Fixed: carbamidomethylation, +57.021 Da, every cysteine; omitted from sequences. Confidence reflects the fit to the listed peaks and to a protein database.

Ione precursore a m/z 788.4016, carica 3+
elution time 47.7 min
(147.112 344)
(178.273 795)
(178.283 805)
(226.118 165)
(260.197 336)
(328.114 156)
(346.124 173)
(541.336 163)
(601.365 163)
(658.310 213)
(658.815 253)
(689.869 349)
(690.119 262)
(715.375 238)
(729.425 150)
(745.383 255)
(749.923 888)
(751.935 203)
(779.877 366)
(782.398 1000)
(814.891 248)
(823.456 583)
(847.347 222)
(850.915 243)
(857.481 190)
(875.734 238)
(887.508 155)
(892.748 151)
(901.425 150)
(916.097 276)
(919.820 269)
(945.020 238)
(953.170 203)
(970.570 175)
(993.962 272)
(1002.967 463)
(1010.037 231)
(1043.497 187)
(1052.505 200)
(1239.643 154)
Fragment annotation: [(147.11, "y1+ +K"), (260.20, "y2+ +L"), (749.92, "y13++"), (823.46, "y14++ +F"), (887.51, "y15++ +K"), (945.02, "y16++ +D"), (745.38, "y19+++ +SEE"), (346.12, "b3+ +ESE"), (1002.97, "b17++"), (1052.51, "b18++ +V"), (328.11, "b3-H2O+"), (847.35, "b7-H2O+"), (993.96, "b17-H2O++"), (1043.50, "b18-H2O++"), (782.40, "precursor-H2O+++")]
Best match: ESEEDKFPVCIREAVSQVLK
Confidence in the match: very likely
Modifications: only the fixed ones; Monoisotopic mass: 2362.1839 Da; Matched intensity: 45%; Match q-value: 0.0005; Precursor neutral mass: 2362.183 Da
Apparently also in the isolation window: SRDQHWYITQLEAAQTSYIQQINNLK, 4+, precursor 787.90. Ions: y5+ 601.37, y6+ 729.43, y7+ 857.48, y8+ 970.57

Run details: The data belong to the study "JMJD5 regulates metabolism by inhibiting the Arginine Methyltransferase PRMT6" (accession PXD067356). The study covers Homo sapiens and Mus musculus. Protease for the digest: trypsin. The instrument was Orbitrap Fusion Lumos, and the fragmentation method was HCD.